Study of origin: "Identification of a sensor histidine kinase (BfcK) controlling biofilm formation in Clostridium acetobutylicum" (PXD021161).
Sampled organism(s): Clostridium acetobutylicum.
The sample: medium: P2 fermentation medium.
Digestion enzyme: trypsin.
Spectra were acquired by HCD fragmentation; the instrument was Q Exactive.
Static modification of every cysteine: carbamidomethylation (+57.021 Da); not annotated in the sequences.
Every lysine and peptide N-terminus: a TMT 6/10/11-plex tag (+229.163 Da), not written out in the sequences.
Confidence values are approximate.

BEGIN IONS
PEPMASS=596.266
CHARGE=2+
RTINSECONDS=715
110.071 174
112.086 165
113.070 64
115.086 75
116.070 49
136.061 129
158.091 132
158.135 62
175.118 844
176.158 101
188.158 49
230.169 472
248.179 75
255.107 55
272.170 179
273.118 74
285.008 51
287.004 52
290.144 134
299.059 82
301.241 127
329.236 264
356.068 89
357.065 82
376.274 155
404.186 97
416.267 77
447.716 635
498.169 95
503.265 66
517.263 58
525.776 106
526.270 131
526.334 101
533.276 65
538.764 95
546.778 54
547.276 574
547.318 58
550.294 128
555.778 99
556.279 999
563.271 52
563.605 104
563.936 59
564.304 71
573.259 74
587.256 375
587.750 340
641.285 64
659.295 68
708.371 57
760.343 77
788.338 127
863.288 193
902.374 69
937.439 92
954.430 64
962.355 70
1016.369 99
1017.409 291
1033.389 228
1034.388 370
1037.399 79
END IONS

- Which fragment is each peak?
  175.12 y1, 290.14 y2, 404.19 y3, 863.29 y6, 329.24 b1, 416.27 b2, 659.30 b3, 788.34 b4, 902.37 b5, 1017.41 b6, 158.09 y1-NH3, 273.12 y2-NH3, 641.29 b3-H2O, 301.24 a1, 760.34 a4, 547.28 parent-H3PO4^2, 587.26 parent-H2O^2, 587.75 parent-NH3^2, 112.09 imm. R-NH3, 230.17 whole tag

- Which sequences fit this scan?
  * VSY[Phospho]ENDR	very strong, 99%